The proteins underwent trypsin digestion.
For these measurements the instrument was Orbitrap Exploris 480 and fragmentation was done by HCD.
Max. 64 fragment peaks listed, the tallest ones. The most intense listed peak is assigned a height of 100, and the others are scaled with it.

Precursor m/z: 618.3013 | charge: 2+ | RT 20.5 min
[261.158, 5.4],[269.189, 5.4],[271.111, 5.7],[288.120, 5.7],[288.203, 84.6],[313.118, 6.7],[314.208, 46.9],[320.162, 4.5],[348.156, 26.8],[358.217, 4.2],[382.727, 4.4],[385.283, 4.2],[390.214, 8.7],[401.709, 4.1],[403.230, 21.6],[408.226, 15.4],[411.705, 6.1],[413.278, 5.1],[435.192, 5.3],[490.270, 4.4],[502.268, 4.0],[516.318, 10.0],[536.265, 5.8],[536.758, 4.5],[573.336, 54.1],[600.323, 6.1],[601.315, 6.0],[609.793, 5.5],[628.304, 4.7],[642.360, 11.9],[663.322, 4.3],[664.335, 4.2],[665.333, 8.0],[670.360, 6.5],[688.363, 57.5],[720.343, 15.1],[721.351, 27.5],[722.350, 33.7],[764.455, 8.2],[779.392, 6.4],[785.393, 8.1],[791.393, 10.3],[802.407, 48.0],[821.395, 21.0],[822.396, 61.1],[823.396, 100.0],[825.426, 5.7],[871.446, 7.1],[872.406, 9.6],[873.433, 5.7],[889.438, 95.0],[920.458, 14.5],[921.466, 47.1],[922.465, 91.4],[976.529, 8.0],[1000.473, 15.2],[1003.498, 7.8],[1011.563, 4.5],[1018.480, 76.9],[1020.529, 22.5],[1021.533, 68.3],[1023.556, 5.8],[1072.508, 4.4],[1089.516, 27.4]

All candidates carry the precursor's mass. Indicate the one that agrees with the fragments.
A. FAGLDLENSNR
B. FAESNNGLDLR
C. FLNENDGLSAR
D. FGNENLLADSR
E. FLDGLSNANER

B. Number of matched b and y ions: 0 for A, 6 for B, 1 for C, 0 for D and 1 for E.

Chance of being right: 99%
Fragment annotation:
- y2, 288.203
- y3, 403.230
- y4, 516.318
- y5, 573.336
- b3, 348.156
- b4, 435.192
- y9-17, 1000.473
- a3, 320.162
- p-17^2, 609.793